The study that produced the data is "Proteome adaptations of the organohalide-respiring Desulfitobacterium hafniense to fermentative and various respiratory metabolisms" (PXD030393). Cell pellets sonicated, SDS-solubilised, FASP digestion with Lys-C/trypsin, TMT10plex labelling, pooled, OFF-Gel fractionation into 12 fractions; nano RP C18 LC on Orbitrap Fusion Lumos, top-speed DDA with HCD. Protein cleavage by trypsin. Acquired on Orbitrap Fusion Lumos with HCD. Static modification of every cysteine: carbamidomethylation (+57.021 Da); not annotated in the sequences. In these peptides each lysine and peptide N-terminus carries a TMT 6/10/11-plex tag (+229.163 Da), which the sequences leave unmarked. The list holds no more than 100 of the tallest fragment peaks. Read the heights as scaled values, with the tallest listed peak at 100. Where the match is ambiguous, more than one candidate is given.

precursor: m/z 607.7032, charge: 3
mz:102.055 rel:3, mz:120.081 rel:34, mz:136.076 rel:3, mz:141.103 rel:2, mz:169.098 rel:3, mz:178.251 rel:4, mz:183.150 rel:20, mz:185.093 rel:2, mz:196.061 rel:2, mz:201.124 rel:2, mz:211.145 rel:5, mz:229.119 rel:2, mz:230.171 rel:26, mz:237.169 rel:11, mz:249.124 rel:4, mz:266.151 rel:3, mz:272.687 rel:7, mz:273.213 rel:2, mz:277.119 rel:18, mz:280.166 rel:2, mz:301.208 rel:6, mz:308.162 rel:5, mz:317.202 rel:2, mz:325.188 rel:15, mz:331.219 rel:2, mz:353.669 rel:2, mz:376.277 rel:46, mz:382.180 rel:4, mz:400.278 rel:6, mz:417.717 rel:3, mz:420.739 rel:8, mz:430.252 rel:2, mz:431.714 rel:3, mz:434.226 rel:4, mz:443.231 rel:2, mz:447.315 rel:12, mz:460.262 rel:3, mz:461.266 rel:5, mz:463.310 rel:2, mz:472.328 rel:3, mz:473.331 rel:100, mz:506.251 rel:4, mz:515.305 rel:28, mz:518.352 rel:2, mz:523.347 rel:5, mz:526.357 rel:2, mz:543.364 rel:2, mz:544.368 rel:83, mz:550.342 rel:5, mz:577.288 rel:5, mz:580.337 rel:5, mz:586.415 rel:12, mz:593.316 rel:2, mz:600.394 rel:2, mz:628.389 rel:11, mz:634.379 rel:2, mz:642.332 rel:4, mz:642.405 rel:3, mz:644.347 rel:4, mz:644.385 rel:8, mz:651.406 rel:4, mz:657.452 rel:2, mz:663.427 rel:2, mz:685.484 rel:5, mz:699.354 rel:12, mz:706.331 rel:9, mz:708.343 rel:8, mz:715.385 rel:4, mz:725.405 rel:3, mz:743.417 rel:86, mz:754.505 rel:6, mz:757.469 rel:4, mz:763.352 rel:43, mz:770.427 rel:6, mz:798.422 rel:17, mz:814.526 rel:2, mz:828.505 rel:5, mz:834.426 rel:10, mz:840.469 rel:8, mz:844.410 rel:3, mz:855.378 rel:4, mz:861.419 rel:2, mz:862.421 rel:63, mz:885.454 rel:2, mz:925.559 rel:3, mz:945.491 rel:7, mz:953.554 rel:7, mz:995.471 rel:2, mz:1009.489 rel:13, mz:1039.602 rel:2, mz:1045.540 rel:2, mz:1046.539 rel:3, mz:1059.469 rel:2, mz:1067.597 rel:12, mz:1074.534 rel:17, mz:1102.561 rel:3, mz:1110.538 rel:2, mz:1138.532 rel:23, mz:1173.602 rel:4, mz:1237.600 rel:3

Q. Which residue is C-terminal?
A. That is lysine (K).

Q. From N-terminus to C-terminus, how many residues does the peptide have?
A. 13 amino acid residues.

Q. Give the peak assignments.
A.
- 743.417: b5
- 544.368: y3
- 376.277: y1
- 515.305: b3
- 230.171: intact tag
- 325.188: internal PIN
- 447.315: y2
- 1067.597: b8
- 628.389: b4
- 840.469: b6
- 953.554: b7
- 272.687: y3++
- 301.208: b1
- 754.505: y5
- 400.278: b2
- 925.559: a7
- 725.405: b5-H2O
- 273.213: a1
- 1039.602: a8
- 600.394: a4
- 657.452: y4
- 526.357: y3-H2O

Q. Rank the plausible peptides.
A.
1. AVDIDPINPIPAK	almost certain, 99%
Another precursor seems to contribute: M(ox)EAEGVFEVLPK/3 at m/z 608.34, with y2 473.331, b2 506.251, b3 577.288, y3 586.415, y4 685.484, b4 706.331, b5 763.352, y5 814.526, b6 862.421, b7 1009.489, b8 1138.532, b9 1237.600